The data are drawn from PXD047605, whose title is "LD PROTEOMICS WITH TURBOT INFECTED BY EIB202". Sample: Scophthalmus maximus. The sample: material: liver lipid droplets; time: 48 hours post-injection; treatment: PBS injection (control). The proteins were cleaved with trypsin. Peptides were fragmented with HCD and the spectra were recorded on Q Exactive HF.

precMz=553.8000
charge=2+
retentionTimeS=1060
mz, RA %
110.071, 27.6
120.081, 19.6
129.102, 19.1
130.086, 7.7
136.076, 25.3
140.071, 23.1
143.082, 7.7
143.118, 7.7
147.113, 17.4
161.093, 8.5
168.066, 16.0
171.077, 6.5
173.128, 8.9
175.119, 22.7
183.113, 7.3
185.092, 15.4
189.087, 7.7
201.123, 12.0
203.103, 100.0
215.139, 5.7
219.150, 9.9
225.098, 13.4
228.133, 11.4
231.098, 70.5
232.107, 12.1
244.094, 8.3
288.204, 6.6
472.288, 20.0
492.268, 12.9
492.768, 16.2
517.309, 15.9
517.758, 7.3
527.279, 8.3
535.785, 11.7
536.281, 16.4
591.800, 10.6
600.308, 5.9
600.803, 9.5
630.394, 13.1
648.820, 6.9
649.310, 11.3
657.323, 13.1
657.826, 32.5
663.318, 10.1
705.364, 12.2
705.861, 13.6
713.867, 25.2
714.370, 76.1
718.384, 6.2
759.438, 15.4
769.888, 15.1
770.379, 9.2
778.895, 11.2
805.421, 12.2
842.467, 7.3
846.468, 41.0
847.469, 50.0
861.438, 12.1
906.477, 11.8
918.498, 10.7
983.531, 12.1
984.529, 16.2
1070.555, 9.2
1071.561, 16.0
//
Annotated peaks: 175.119 y(1), 288.204 y(2), 472.288 y(4), 718.384 y(6), 805.421 y(7), 906.477 y(8), 201.123 b(2), 183.113 b(2)-18, 173.128 a(2)
Proposed peptide: VTTSM[+15.9949]VPSIR (90%)
Calculated mass: 1105.5801 Da; Mass error: +4.8 ppm; Explained intensity: 10%; Bond coverage: 6 of 9; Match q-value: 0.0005; Observed mass: 1105.585 Da
Likely also present: TELNESHSELTQLR (3+, m/z 552.95): 231.098 b(2), 517.309 y(4), 630.394 y(5), 759.438 y(6), 846.468 y(7), 983.531 y(8), 1070.555 y(9)